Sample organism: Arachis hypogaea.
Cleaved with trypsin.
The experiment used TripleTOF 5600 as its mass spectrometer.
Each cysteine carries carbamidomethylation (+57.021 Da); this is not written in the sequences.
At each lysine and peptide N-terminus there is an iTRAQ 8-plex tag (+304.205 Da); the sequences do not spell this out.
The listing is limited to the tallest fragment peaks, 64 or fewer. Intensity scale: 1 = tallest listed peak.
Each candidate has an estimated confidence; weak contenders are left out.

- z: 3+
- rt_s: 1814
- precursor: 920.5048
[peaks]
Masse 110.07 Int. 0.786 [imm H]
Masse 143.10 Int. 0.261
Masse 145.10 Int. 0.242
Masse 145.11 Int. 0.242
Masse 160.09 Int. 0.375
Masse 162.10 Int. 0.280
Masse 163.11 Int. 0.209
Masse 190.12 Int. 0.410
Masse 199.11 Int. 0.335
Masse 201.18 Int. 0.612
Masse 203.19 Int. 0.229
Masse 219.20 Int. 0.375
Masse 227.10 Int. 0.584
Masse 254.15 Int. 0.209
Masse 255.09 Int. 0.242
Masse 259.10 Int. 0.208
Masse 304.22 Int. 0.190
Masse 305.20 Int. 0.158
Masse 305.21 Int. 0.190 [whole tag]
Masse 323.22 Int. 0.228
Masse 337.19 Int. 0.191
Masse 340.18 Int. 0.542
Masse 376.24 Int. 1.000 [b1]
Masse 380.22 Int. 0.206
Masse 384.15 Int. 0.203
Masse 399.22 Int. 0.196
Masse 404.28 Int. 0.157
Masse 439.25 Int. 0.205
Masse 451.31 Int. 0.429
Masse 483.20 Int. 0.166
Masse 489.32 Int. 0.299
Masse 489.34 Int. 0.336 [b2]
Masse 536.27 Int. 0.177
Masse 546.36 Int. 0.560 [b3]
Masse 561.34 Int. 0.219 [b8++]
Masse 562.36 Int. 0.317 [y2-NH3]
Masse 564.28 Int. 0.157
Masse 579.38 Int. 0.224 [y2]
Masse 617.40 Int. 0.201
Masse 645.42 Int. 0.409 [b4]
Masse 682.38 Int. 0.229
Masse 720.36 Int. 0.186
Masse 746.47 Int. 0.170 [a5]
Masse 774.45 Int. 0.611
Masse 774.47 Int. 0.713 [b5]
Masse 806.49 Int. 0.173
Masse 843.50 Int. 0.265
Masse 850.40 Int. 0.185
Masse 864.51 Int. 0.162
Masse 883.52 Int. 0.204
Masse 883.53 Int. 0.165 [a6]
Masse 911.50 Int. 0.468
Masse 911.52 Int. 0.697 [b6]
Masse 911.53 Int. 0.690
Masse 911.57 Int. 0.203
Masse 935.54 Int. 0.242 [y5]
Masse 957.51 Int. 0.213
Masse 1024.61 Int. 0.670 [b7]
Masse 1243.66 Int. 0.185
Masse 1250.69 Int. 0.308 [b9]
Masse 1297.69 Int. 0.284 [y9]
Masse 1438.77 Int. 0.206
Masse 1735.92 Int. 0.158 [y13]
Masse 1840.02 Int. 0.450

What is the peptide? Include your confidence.
1) AIGVEHIPELVSSSTENIQK (confidence 99%)

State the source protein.
Protein-L-isoaspartate O-methyltransferase (Ahy_A01g002555, A0A445EQW5), residues 124 to 143.

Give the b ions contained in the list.
b1, b2, b3, b4, b5, b6, b7, b8 and b9.

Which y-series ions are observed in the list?
y2, y5, y9 and y13.

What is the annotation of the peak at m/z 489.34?
m/z 489.34 is b2: the first 2 residues (AI), charge 1+.